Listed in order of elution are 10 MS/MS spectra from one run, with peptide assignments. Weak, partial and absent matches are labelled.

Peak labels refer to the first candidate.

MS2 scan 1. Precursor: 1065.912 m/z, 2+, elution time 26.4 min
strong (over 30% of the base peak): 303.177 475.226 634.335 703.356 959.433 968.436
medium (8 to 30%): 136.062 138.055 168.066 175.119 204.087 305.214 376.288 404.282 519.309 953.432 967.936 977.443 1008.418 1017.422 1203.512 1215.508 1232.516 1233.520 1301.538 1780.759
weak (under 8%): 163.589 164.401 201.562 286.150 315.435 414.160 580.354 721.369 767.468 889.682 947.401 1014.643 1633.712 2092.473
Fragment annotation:
175.12 y1 +R
303.18 y2 +Q
475.23 y4 +GD
404.28 b1 +[TMTpro]-V
519.31 b2 +D
634.34 b3 +D
286.15 y2-NH3
1232.52 y13-H3PO4
703.36 b4-H3PO4
376.29 a1
305.21 intact tag
1233.52 y13-H3PO4 M+1
Sequence: [TMTpro]-VDDS[Phospho]PSTSGGS[Phospho]SDGDQR [0.20]; alternatively [TMTpro]-VDDS[Phospho]PSTSGGSS[Phospho]DGDQR [0.20]; alternatively [TMTpro]-VDDS[Phospho]PSTS[Phospho]GGSSDGDQR [0.15]; alternatively [TMTpro]-VDDS[Phospho]PS[Phospho]TSGGSSDGDQR [0.10]
Measured neutral mass: 2129.809 Da

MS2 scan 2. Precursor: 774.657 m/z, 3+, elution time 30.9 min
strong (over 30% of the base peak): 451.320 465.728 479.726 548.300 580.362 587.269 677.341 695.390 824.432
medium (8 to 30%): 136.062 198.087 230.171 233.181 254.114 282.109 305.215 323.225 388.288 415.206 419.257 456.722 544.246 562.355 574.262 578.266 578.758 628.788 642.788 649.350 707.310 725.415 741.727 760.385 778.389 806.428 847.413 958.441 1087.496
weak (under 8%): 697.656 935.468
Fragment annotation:
451.32 y1 +K[TMTpro]
580.36 y2 +E
695.39 y3 +D
824.43 y4 +E
419.26 b1 +[TMTpro]-N
548.30 b2 +E
677.34 b3 +E
778.39 b4 +T
562.36 y2-H2O
806.43 y4-H2O
935.47 y5-NH3
760.39 b4-H2O
847.41 b5-H3PO4
649.35 a3
305.22 intact tag
Sequence: [TMTpro]-NEETS[Phospho]EES[Phospho]QEDEK[TMTpro] [0.98]
Mods: a TMTpro tag on the N-terminus, phosphorylation on S5, phosphorylation on S8 and a TMTpro tag on K13
Chemical formula: C75[13C]14H144N18[15N]4O45P2
Theoretical neutral mass: 2320.9482 Da
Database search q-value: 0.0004
Measured neutral mass: 2320.949 Da

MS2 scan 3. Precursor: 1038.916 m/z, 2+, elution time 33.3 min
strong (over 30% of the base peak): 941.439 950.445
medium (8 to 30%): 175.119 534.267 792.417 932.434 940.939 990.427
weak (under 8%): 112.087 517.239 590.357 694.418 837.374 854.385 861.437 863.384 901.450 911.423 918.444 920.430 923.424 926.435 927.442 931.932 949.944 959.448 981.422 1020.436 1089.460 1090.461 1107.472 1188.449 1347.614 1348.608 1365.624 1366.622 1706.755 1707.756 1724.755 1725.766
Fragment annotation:
175.12 y1 +R
534.27 y4 +PFD
837.37 y7 +SSE
590.36 b2 +[TMTpro]-ER
792.42 b4 +SD
517.24 y4-NH3
1020.44 y10-H3PO4
861.44 b5-H3PO4
112.09 Imm-R-NH3
Sequence: [TMTpro]-ERSDS[Phospho]GGS[Phospho]SSEPFDR [0.45]; alternatively [TMTpro]-ERS[Phospho]DSGGS[Phospho]SSEPFDR [0.40]; alternatively [TMTpro]-ERS[Phospho]DS[Phospho]GGSSSEPFDR [0.05]
Measured neutral mass: 2075.817 Da

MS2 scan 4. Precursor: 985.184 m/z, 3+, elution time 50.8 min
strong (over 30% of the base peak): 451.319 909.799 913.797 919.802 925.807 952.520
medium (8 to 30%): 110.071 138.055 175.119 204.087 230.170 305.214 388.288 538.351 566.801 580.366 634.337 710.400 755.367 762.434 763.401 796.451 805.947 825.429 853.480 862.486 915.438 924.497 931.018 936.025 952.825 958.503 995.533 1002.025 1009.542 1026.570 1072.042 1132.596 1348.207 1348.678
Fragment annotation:
451.32 y1 +K[TMTpro]
538.35 y2 +S
710.40 y4 +GD
825.43 y5 +D
924.50 y6 +V
995.53 y7 +A
1132.60 y8 +H
566.80 y8 2+
762.43 b9-H3PO4 2+
805.95 b10-H3PO4 2+
862.49 b11-H3PO4 2+
931.02 b12-H3PO4 2+
952.52 precursor-H3PO4 3+
110.07 Imm-H
305.21 intact tag
Sequence: [TMTpro]-S[Phospho]AK[TMTpro]SEESLTSLHAVDGDSK[TMTpro] [0.35]; alternatively [TMTpro]-SAK[TMTpro]S[Phospho]EESLTSLHAVDGDSK[TMTpro] [0.30]; alternatively [TMTpro]-SAK[TMTpro]SEES[Phospho]LTSLHAVDGDSK[TMTpro] [0.20]; alternatively [TMTpro]-SAK[TMTpro]SEESLT[Phospho]SLHAVDGDSK[TMTpro] [0.10]
Measured neutral mass: 2952.530 Da

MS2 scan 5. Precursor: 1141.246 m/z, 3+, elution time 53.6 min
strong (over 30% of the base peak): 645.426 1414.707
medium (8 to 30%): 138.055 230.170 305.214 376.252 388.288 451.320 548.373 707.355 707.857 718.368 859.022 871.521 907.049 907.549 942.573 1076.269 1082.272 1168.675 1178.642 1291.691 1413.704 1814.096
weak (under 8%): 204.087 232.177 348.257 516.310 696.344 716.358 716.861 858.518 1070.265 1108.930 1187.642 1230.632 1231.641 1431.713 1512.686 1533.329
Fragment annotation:
451.32 y1 +K[TMTpro]
548.37 y2 +P
645.43 y3 +P
871.52 y5 +PE
858.52 y10 2+
907.05 y11 2+ +P
376.25 b1 +[TMTpro]-A
516.31 b3-H3PO4
718.37 b5-H3PO4
1230.63 b9-H3PO4
348.26 a1
942.57 internal PPPAFK[TMTpro]
305.21 intact tag
859.02 y10 2+ M+1
907.55 y11 2+ M+1
1231.64 b9-H3PO4 M+1
Sequence: [TMTpro]-AAS[Phospho]SDQLRDNS[Phospho]PPPAFK[TMTpro]PEPPK[TMTpro] [0.70]; alternatively [TMTpro]-AASS[Phospho]DQLRDNS[Phospho]PPPAFK[TMTpro]PEPPK[TMTpro] [0.20]
Measured neutral mass: 3420.716 Da

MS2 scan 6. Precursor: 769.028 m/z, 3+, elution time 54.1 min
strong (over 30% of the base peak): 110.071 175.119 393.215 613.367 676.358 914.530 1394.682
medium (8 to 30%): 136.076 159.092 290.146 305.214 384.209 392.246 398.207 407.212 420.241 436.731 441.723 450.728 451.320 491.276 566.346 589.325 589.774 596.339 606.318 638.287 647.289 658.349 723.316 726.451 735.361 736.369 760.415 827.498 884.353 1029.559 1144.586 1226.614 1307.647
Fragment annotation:
175.12 y1 +R
290.15 y2 +D
613.37 y5 +PLI
726.45 y6 +L
827.50 y7 +T
914.53 y8 +S
1029.56 y9 +D
1144.59 y10 +D
1307.65 y11 +Y
1394.68 y12 +S
392.25 b1 +[TMTpro]-S
596.34 y5-NH3
589.33 b3-H3PO4
676.36 b4-H3PO4
407.21 b5-H3PO4 2+
450.73 b6-H3PO4 2+
589.77 b8-H3PO4 2+
647.29 b9-H3PO4 2+
736.37 precursor-H3PO4 3+
110.07 Imm-H
136.08 Imm-Y
305.21 intact tag
Sequence: [TMTpro]-SQS[Phospho]SHSYDDSTLPLIDR [0.75]; alternatively [TMTpro]-SQSS[Phospho]HSYDDSTLPLIDR [0.15]; alternatively [TMTpro]-S[Phospho]QSSHSYDDSTLPLIDR [0.05]
Measured neutral mass: 2304.062 Da

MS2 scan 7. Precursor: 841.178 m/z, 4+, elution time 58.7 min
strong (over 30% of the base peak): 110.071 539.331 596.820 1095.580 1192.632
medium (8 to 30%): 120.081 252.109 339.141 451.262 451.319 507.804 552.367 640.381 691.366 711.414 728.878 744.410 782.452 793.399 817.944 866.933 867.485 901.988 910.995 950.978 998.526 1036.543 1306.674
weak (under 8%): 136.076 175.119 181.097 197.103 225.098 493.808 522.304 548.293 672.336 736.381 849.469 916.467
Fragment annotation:
175.12 y1 +R
539.33 y5
640.38 y6 +T
711.41 y7 +A
782.45 y8 +A
998.53 y10 +SE
1095.58 y11 +P
548.29 y11 2+
1192.63 y12 +P
596.82 y12 2+
1306.67 y13 +N
672.34 b11 2+
728.88 b12 2+ +L
793.40 b13 2+ +E
866.93 b14 2+ +F
916.47 b15 2+ +V
522.30 y5-NH3
451.26 b7-H3PO4 2+
507.80 b8-H3PO4 2+
744.41 b13-H3PO4 2+
817.94 b14-H3PO4 2+
867.49 b15-H3PO4 2+
911.00 b16-H3PO4 2+
950.98 b16-H2O 2+
1036.54 b18-H3PO4 2+
197.10 internal SH-CO
225.10 internal SH
252.11 internal HN
339.14 internal SHN
110.07 Imm-H
120.08 Imm-F
Sequence: [TMTpro]-VSAGRGS[Phospho]ISSGLEFVSHNPPSEAATPPVAR [0.50]; alternatively [TMTpro]-VS[Phospho]AGRGSISSGLEFVSHNPPSEAATPPVAR [0.50]
Measured neutral mass: 3360.683 Da

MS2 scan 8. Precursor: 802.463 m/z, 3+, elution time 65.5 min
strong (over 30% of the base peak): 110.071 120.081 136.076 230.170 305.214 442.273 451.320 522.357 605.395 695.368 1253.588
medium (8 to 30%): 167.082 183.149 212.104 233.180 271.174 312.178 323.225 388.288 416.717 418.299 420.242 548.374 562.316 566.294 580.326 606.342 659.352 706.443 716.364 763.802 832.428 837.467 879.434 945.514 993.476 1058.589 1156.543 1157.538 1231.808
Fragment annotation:
451.32 y1 +K[TMTpro]
420.24 b1 +[TMTpro]-D
695.37 b3 +FQ
832.43 b4 +H
416.72 b4 2+
945.51 b5 +L
1058.59 b6 +I
110.07 Imm-H
120.08 Imm-F
305.21 intact tag
Sequence: [TMTpro]-DFQHLIS[Phospho]SPLK[TMTpro]K[TMTpro] [0.60]; alternatively [TMTpro]-DFQHLISS[Phospho]PLK[TMTpro]K[TMTpro] [0.35]
Measured neutral mass: 2404.367 Da

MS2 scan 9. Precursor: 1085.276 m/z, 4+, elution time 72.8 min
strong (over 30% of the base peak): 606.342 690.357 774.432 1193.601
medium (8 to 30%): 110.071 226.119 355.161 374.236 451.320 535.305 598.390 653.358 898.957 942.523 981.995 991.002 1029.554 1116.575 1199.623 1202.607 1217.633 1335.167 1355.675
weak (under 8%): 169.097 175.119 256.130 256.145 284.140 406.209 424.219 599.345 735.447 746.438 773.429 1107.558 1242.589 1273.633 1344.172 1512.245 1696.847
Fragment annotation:
175.12 y1 +R
690.36 y6
1355.68 y12
898.96 y16 2+
1242.59 y23 2+
535.31 b2 +[TMTpro]-TE
606.34 b3 +A
774.43 b5 +PA
942.52 b7 +PA
1029.55 b8 +S
1217.63 b10 +ST
982.00 y18-H3PO4 2+
1193.60 y23-H3PO4 2+
1335.17 y25-H3PO4 2+
1512.25 y28-H3PO4 2+
1199.62 b10-H2O
746.44 a5
169.10 internal AP
226.12 internal PQ
256.13 internal PAS
256.15 internal PW-CO
284.14 internal PW
355.16 internal PQE
424.22 internal PAPAS
Sequence: [TMTpro]-TEAPAPASSTPQEPWPGPTAPS[Phospho]PTSRPPWAVDPAFAER [0.85]
Mods: a TMTpro tag on the N-terminus and phosphorylation on S22
Chemical formula: C186[13C]7H287N48[15N]2O62P
Theoretical neutral mass: 4337.0755 Da
Measured neutral mass: 4337.075 Da

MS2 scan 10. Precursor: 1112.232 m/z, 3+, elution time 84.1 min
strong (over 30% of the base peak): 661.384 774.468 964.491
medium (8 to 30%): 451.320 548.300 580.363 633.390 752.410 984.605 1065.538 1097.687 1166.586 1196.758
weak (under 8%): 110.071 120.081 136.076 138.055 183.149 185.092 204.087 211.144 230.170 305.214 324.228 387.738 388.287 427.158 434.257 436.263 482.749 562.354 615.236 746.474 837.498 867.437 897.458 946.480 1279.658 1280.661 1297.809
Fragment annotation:
451.32 y1 +K[TMTpro]
580.36 y2 +E
752.41 y4 +GD
867.44 y5 +D
964.49 y6 +P
482.75 y6 2+
1065.54 y7 +T
1166.59 y8 +T
434.26 b1 +[TMTpro]-E
548.30 b2 +N
661.38 b3 +I
774.47 b4 +I
984.61 b6 +PL
1097.69 b7 +L
1196.76 b8 +V
1297.81 b9 +T
562.35 y2-H2O
946.48 y6-H2O
633.39 a3
746.47 a4
183.15 internal IP-CO
211.14 internal IP
324.23 internal IIP
120.08 Imm-F
305.21 intact tag
Sequence: [TMTpro]-ENIIPLLVTS[Phospho]NSDQFLTTPDGDEK[TMTpro] [0.55]; alternatively [TMTpro]-ENIIPLLVTSNS[Phospho]DQFLTTPDGDEK[TMTpro] [0.40]
Measured neutral mass: 3333.674 Da

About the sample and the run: Organism: Homo sapiens. Sample conditions: strain: HEC-50B; material: cells; time: 12 days culture; extract: phosphopeptides (Fe-NTA enrichment); mixed conditions: wild type and MAPK14 knockout, 2D monolayer and 3D spheroid; fraction: 1. Proteolysis was carried out with trypsin. The instrument in this experiment was Orbitrap Exploris 480; ions were fragmented by HCD.